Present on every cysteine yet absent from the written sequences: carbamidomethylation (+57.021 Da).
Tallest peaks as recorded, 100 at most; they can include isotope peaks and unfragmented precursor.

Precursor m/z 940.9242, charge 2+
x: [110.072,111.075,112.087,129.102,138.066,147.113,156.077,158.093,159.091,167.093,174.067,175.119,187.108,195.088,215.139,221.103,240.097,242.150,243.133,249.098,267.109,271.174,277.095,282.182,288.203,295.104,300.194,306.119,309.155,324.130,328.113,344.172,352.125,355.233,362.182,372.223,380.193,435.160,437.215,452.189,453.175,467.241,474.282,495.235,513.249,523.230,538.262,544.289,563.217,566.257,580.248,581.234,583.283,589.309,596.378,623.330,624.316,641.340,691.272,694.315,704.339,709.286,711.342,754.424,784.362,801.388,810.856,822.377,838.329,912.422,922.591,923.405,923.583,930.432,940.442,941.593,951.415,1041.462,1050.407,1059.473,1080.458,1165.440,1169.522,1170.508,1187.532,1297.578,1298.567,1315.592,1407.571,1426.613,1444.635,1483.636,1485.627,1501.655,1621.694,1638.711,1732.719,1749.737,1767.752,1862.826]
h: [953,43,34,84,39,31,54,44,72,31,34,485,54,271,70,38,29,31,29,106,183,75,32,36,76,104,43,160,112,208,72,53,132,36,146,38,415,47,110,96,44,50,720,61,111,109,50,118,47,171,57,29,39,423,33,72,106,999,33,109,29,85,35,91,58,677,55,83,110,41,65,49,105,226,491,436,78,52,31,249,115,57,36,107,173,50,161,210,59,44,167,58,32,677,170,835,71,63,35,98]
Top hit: IEHGEQQEEPDDWLR
Conf.: 99%
Monoisotopic mass: 1879.8337 Da
Explained intensity: 68%
Bond coverage: 14 of 14
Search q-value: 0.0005
Precursor neutral mass: 1879.834 Da
Order not shown by the fragments: none
Ion assignments:
mz,ion
175.119,y1
288.203,y2
474.282,y3
589.309,y4
704.339,y5
801.388,y6
930.432,y7
1059.473,y8
1187.532,y9
1315.592,y10
1444.635,y11
1501.655,y12
1638.711,y13
1767.752,y14
243.133,b2
380.193,b3
437.215,b4
566.257,b5
694.315,b6
822.377,b7
951.415,b8
1080.458,b9
1407.571,b12
158.093,y1-NH3
271.174,y2-NH3
784.362,y6-NH3
912.422,y7-H2O
1041.462,y8-H2O
1169.522,y9-H2O
1170.508,y9-NH3
1297.578,y10-H2O
1298.567,y10-NH3
1426.613,y11-H2O
1483.636,y12-H2O
1621.694,y13-NH3
810.856,y13-H2O++
1749.737,y14-H2O
362.182,b3-H2O
580.248,b10-H2O++
215.139,a2
538.262,a5
167.093,int HG-CO
195.088,int HG
249.098,int EH-H2O
267.109,int EH
306.119,int EHG-H2O
324.130,int EHG
328.113,int PDD
452.189,int HGEQ
453.175,int EHGE
110.072,imm H
112.087,imm R-NH3
159.091,imm W
111.075,imm H isotope

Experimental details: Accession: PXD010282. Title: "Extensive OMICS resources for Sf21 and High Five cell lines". The study's record names Spodoptera frugiperda and Trichoplusia ni. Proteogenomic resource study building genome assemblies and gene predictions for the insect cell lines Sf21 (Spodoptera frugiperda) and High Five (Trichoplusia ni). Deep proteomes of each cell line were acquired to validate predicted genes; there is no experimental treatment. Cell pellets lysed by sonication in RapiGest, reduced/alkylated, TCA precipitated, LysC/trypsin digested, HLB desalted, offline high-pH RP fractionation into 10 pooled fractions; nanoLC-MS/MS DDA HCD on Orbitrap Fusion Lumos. Experimental condition: strain: Sf21; material: cells; extract: tryptic peptides, high pH reversed-phase prefractionated; method: MaxQuant Andromeda peak list, HCD FTMS. The proteins had been digested by trypsin. Charge deconvolution was applied to those fragments whose charge was readable.